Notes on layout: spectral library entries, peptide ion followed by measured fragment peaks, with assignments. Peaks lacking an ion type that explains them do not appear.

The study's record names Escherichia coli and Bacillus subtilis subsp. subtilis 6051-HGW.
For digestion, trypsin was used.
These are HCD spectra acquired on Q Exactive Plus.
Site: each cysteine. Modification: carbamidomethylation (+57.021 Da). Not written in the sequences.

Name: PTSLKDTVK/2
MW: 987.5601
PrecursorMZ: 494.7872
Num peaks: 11
70.066 999 imm(P)
84.081 53 imm(K-NH3)
129.102 181 y1-H2O+
130.086 154 y1-NH3+
147.113 157 y1+
171.113 262 a2+
199.108 164 b2+
462.255 43 y4+
590.344 55 y5+
743.387 49 b7+
790.461 182 y7+
Probability correct: 0.99

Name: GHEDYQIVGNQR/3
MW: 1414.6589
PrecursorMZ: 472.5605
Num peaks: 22
72.081 622 imm(V)
84.045 216 imm(E-H2O)
86.097 981 imm(L/I)
87.056 60 imm(N)
101.071 48 imm(Q)
102.056 38 imm(E)
136.076 43 imm(Y)
158.092 20 y1-NH3+
175.119 148 y1+
185.165 999 internal-IV-CO
195.088 43 b2+
213.160 205 internal-IV
286.152 23 y2-NH3+
287.160 13 y5++
324.129 14 b3+
439.157 52 b4+
474.242 281 y4+
573.310 170 y5+
574.227 16 a5+
602.217 62 b5+
686.392 40 y6+
730.274 39 b6+
Probability correct: 0.99

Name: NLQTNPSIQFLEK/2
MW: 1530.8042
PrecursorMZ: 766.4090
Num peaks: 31
120.080 31 imm(F)
147.114 95 y1+
185.091 24 internal-PS
200.139 659 a2+
212.103 86 internal-NP
228.134 264 b2+
230.114 113 internal-QT
242.148 23 internal-LQ
258.146 26 y2-H2O+
276.155 105 y2+
326.146 31 internal-QTN-H2O
339.166 28 b3-NH3+
344.155 33 internal-QTN
356.192 292 b3+
389.238 91 y3+
426.236 41 internal-PSIQ
439.228 49 b4-H2O+
457.239 55 b4+
481.272 200 y8++
536.308 142 y4+
554.256 34 b5-NH3+
573.300 38 internal-PSIQF
643.838 107 y11-H2O++
647.338 36 y5-NH3+
664.366 210 y5+
686.388 46 internal-PSIQFL
864.481 109 y7+
961.534 999 y8+
1075.573 289 y9+
1176.629 367 y10+
1287.646 28 y11-NH3+
Probability correct: 0.99

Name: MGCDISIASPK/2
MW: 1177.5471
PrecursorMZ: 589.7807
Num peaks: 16
84.081 277 imm(K-NH3)
86.097 999 imm(L/I)
104.053 826 imm(M)
129.102 363 y1-H2O+
133.043 430 imm(C(cam))
189.070 183 b2+
244.166 619 y2+
276.065 143 internal-CD
331.197 326 y3+
349.099 117 b3+
402.234 153 y4+
602.349 611 y6+
715.429 116 y7+
830.461 640 y8+
990.483 303 y9+
1047.504 380 y10+
Probability correct: 0.99